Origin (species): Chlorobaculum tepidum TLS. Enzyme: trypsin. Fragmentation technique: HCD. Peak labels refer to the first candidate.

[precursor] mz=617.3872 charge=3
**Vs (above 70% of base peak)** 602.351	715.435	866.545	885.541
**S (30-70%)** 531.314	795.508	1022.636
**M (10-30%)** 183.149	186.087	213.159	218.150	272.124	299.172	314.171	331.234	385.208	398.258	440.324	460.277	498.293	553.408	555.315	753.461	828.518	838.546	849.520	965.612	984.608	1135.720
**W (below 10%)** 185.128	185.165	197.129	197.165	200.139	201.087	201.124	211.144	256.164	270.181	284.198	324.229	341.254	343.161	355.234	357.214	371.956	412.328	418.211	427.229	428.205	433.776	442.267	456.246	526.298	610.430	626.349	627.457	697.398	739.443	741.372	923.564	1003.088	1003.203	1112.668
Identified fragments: 218.150 = y2, 331.234 = y3, 460.277 = y4, 531.314 = y5, 602.351 = y6, 715.435 = y7, 828.518 = y8, 885.541 = y9, 984.608 = y10, 1112.668 = y12, 341.254 = b3, 440.324 = b4, 553.408 = b5, 610.430 = b6, 795.508 = b8, 398.258 = b8^2, 866.545 = b9, 433.776 = b9^2, 965.612 = b10, 1022.636 = b11, 1135.720 = b12, 200.139 = y2-18, 201.124 = y2-17, 442.267 = y4-18, 211.144 = b2-17, 324.229 = b3-17, 849.520 = b9-17, 412.328 = a4, 838.546 = a9, 185.128 = internal-LA, 185.165 = internal-VL-28, 186.087 = internal-GQ, 201.087 = internal-AE, 213.159 = internal-VL, 256.164 = internal-LAA, 270.181 = internal-VLG, 272.124 = internal-AAE, 284.198 = internal-GIL, 299.172 = internal-LGQ, 314.171 = internal-AEL, 355.234 = internal-GILA, 385.208 = internal-LAAE
Proposed peptide: KVLVLGQGAVGILAAELAK
Probability: 0.99
Other possibilities: none found
Chemical formula: C85H152N22O23 | Monoisotopic mass: 1849.1401 Da | Explained intensity: 85% | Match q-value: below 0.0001 | Organism: Chlorobaculum tepidum | Observed mass: 1849.140 Da | Residues the ladder does not order: K1-L3, A18-K19